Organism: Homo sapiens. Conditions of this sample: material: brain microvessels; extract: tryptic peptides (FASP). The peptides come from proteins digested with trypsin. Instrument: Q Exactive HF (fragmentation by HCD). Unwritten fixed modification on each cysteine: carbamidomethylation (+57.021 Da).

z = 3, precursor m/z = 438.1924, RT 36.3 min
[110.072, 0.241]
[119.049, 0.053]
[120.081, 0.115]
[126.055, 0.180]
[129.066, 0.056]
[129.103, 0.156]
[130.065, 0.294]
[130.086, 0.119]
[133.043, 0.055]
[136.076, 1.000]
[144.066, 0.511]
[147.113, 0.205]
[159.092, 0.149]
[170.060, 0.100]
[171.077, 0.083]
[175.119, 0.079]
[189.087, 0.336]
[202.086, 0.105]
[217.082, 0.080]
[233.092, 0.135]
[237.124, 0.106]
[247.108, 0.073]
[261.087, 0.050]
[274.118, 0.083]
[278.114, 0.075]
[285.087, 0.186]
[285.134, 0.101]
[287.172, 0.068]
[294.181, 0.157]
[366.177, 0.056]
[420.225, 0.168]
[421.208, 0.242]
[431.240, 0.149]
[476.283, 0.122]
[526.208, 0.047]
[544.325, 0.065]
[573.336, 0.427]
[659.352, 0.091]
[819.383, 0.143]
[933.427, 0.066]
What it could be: {"DTYNCDLHFK": "very high"}
Modifications: only the fixed ones
Chemical formula: C57H81N15O19S
Share of listed intensity explained: 50%
Observed mass: 1311.555 Da
Residues whose order the peaks leave open: D1-T2
Identified fragments:
[110.072, 0.241] (imm. H)
[119.049, 0.053] (?)
[120.081, 0.115] (imm. F)
[126.055, 0.180] (?)
[129.066, 0.056] (?)
[129.103, 0.156] (y1-H2O)
[130.065, 0.294] (?)
[130.086, 0.119] (y1-NH3)
[133.043, 0.055] (imm. C(cam))
[136.076, 1.000] (imm. Y)
[144.066, 0.511] (?)
[147.113, 0.205] (y1)
[159.092, 0.149] (?)
[170.060, 0.100] (?)
[171.077, 0.083] (?)
[175.119, 0.079] (?)
[189.087, 0.336] (a2)
[202.086, 0.105] (?)
[217.082, 0.080] (b2)
[233.092, 0.135] (?)
[237.124, 0.106] (?)
[247.108, 0.073] (?)
[261.087, 0.050] (?)
[274.118, 0.083] (?)
[278.114, 0.075] (int(YN))
[285.087, 0.186] (?)
[285.134, 0.101] (int(HF))
[287.172, 0.068] (?)
[294.181, 0.157] (y2)
[366.177, 0.056] (int(DLH))
[420.225, 0.168] (?)
[421.208, 0.242] (?)
[431.240, 0.149] (y3)
[476.283, 0.122] (?)
[526.208, 0.047] (int(CDLH))
[544.325, 0.065] (y4)
[573.336, 0.427] (?)
[659.352, 0.091] (y5)
[819.383, 0.143] (y6)
[933.427, 0.066] (y7)